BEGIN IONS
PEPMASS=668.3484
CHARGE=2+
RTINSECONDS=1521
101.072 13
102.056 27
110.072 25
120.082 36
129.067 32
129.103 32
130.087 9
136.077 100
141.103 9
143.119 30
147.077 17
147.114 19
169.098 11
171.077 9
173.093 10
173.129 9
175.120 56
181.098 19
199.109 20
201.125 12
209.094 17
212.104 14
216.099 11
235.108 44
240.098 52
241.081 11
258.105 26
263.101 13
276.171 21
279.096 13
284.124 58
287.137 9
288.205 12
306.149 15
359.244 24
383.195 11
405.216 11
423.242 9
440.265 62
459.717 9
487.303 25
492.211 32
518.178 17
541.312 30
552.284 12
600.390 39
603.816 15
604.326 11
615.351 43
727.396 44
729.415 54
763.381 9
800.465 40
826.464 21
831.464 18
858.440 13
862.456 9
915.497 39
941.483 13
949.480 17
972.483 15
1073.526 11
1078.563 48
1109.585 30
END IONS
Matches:
1. EPPADVWTPPAR (prob. 0.90)
Monoisotopic mass: 1334.6619 Da | Intensity explained: 31% | Bond coverage: 8 of 11 | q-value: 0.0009 | Protein: E3 ubiquitin/ISG15 ligase TRIM25 (TRIM25, Q14258) | Observed mass: 1334.682 Da | Residues whose order the peaks leave open: P3-A4, P9-A11
Fragment annotation: a1 = 102.056; y1 = 175.120; a2 = 199.109; b2-H2O = 209.094; PAD internal = 284.124; b3-H2O = 306.149; PADV internal = 383.195; y7-NH3++ = 405.216; y4-NH3 = 423.242; y4 = 440.265; b5-H2O = 492.211; y5 = 541.312; y11++ = 603.816; y6 = 727.396; y7 = 826.464; y8 = 941.483; y10 = 1109.585

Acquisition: The sample was taken from Homo sapiens. Sample details: material: kidney biopsy, formalin-fixed paraffin-embedded; clinical group: focal segmental glomerulosclerosis (children). Protein cleavage by trypsin. Mass spectrometer Q Exactive HF, fragmentation HCD.